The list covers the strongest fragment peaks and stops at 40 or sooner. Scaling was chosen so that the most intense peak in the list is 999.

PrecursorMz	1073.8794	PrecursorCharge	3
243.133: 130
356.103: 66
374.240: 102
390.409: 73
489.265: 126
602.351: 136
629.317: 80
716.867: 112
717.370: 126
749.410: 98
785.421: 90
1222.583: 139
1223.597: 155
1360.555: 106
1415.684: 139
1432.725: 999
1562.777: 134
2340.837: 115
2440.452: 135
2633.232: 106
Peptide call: SSLLDNMIGVGDMVLLEPLNEETFIDNLK
Conf.: 0.60
Annotation: internal-LE at 243.133, y3+ at 374.240, y4+ at 489.265, y5+ at 602.351, y12++ at 716.867, y12++ M+1 at 717.370, y6+ at 749.410, y10+ at 1222.583, y10+ M+1 at 1223.597, y12-NH3+ at 1415.684, y12+ at 1432.725

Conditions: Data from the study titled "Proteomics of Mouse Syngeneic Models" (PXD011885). Biological source: Mus musculus. Conditions of this sample: strain: EMT6; tumor type: breast cancer; extract: membrane-enriched fraction. enzyme=trypsin. The peptide ions were fragmented by HCD; the mass spectrometer was Q Exactive.